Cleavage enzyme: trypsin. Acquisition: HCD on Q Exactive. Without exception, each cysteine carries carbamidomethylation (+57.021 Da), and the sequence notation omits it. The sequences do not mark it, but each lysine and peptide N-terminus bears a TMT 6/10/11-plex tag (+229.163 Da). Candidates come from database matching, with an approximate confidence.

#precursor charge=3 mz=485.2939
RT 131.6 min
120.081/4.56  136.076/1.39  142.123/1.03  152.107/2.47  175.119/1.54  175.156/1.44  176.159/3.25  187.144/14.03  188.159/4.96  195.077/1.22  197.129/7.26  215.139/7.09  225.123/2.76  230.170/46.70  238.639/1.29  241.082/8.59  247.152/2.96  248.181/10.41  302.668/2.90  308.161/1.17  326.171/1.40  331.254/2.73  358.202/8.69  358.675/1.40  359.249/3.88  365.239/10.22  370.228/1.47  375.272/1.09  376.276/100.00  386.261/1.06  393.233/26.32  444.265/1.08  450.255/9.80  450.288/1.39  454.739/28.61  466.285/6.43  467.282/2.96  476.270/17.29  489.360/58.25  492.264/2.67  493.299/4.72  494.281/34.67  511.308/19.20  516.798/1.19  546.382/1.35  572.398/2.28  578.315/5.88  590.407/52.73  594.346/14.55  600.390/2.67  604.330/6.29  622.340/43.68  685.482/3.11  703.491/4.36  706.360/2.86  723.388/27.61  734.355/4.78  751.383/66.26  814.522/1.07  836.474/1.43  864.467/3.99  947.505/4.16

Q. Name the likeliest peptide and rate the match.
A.
1) YTQELTLK (0.99)

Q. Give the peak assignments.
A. 376.276 (y1) | 489.360 (y2) | 590.407 (y3) | 703.491 (y4) | 393.233 (b1) | 494.281 (b2) | 622.340 (b3) | 751.383 (b4) | 864.467 (b5) | 359.249 (y1-NH3) | 572.398 (y3-H2O) | 685.482 (y4-H2O) | 814.522 (y5-H2O) | 476.270 (b2-H2O) | 604.330 (b3-H2O) | 734.355 (b4-NH3) | 947.505 (b6-H2O) | 365.239 (a1) | 466.285 (a2) | 594.346 (a3) | 723.388 (a4) | 836.474 (a5) | 187.144 (LT-CO internal) | 197.129 (LT-H2O internal) | 215.139 (LT internal) | 136.076 (imm Y) | 230.170 (intact tag)

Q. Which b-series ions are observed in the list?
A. b1, b2, b3, b4 and b5.

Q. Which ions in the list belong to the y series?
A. y1, y2, y3 and y4.